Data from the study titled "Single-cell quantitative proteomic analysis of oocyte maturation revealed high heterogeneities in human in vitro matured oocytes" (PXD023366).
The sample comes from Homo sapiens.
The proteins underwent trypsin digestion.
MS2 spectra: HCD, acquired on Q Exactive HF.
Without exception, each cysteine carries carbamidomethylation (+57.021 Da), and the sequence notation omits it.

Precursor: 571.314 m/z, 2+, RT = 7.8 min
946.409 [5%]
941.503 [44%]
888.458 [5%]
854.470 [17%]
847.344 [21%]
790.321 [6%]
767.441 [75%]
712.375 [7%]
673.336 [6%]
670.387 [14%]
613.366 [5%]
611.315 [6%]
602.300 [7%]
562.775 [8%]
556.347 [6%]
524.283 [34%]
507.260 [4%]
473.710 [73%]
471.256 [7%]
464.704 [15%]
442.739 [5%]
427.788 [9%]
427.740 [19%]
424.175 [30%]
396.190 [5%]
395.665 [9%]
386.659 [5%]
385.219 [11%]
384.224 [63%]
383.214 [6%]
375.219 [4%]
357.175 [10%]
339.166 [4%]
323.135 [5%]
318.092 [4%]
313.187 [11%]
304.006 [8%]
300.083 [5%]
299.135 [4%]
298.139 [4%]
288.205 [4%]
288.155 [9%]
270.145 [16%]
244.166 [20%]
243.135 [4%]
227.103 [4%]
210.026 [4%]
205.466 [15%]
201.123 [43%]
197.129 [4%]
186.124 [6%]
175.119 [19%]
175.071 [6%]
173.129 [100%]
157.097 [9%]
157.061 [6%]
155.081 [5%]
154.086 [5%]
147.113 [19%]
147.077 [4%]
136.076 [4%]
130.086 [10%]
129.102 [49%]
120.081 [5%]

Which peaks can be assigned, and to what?
147.113 (y1 +K); 244.166 (y2 +P); 556.347 (y5 +PSK); 613.366 (y6 +G); 670.387 (y7 +G); 767.441 (y8 +P); 384.224 (y8++); 854.470 (y9 +S); 427.740 (y9++); 941.503 (y10 +S); 471.256 (y10++); 201.123 (b2 +SL); 288.155 (b3 +S); 129.102 (y1-H2O); 130.086 (y1-NH3); 375.219 (y8-H2O++); 270.145 (b3-H2O); 357.175 (b4-H2O); 173.129 (a2); 147.077 (SS-CO internal); 155.081 (PG internal); 157.061 (SS-H2O internal); 175.071 (SS internal); 299.135 (SPGG internal); 313.187 (PSK internal); 396.190 (PGGPS internal); 524.283 (PGGPSK internal)

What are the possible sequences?
SLSSPGGPSKPK
Match probability: 99%

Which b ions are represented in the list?
b2 and b3.

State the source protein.
Tether containing UBX domain for GLUT4 (ASPSCR1, Q9BZE9), residues 272 to 283.

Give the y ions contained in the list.
y1, y2, y5, y6, y7, y8, y9 and y10.